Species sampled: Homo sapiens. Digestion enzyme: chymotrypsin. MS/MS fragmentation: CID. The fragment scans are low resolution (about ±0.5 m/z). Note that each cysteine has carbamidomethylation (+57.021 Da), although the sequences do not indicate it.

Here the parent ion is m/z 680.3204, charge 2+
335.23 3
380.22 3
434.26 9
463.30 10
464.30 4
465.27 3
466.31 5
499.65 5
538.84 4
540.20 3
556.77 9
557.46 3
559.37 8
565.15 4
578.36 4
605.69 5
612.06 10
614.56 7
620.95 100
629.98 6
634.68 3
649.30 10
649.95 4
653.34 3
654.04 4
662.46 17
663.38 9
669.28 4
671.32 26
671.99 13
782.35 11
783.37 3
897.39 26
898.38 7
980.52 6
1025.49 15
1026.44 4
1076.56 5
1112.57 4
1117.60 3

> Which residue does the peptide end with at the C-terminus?
T, threonine.

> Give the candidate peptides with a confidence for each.
GGQHCEIDKSKT (99%)

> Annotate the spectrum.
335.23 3 y3
380.22 3 b4
434.26 9 unassigned
463.30 10 y4
464.30 4 y4 isotope
465.27 3 unassigned
466.31 5 unassigned
499.65 5 unassigned
538.84 4 unassigned
540.20 3 b5
556.77 9 b10^2
557.46 3 unassigned
559.37 8 y9^2
565.15 4 unassigned
578.36 4 y5
605.69 5 unassigned
612.06 10 unassigned
614.56 7 unassigned
620.95 100 b11^2
629.98 6 unassigned
634.68 3 unassigned
649.30 10 unassigned
649.95 4 unassigned
653.34 3 unassigned
654.04 4 unassigned
662.46 17 unassigned
663.38 9 unassigned
669.28 4 b6
671.32 26 parent-H2O^2
671.99 13 unassigned
782.35 11 b7
783.37 3 b7 isotope
897.39 26 b8
898.38 7 b8 isotope
980.52 6 y8
1025.49 15 b9
1026.44 4 b9 isotope
1076.56 5 unassigned
1112.57 4 b10
1117.60 3 y9

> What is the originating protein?
Urokinase-type plasminogen activator (PLAU, P00749), residues 58 to 69.

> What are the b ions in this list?
b4, b5, b6, b7, b8, b9, b10 and b11.